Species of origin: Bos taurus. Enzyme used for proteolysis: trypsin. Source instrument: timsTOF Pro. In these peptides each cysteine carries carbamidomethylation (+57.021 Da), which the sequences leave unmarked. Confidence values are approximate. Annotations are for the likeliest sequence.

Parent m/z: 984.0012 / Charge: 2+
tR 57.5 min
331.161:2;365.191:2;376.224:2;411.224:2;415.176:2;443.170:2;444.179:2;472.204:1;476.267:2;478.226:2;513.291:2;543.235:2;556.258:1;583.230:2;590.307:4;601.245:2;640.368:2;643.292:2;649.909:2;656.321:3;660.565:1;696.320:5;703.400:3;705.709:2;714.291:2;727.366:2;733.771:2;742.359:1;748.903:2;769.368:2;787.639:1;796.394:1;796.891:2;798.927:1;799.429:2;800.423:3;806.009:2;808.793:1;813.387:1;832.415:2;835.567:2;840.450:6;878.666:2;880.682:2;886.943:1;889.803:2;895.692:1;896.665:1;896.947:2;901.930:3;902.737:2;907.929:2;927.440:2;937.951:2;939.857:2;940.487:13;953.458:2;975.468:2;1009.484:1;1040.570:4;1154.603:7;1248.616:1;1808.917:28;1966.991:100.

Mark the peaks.
p+ 1966.99 | y16+ 1808.92 | y17++ 940.49 | y10+ 1154.60 | y7+ 840.45 | b7-H2O+ 696.32 | y5+ 590.31 | y9+ 1040.57 | y6+ 703.40 | b17-H2O++ 901.93 | y4+ 476.27 | y14++ isotope 799.43 | b6+ 601.25 | int. PDTE 443.17 | p-NH3++ 975.47 | int. HLN 365.19 | b15++ 796.89 | b9+ 927.44 | b6-H2O+ 583.23 | b8+ 813.39 | b10-NH3+ 1009.48 | y14++ 798.93 | b5+ 472.20 | int. PDTEL 556.26

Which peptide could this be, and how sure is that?
SAPDTELVNVTHLNTEVK (very strong)

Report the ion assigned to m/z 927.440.
Assignment for m/z 927.440: b9+, i.e. the first 9 residues (SAPDTELVN), charge 1+.

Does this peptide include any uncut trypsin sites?
Zero missed sites.

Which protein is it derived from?
Cyclin-dependent kinase 12 (CDK12, E1BB50), residues 456 to 473.

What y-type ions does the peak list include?
y4, y5, y6, y7, y9, y10, y14, y16 and y17.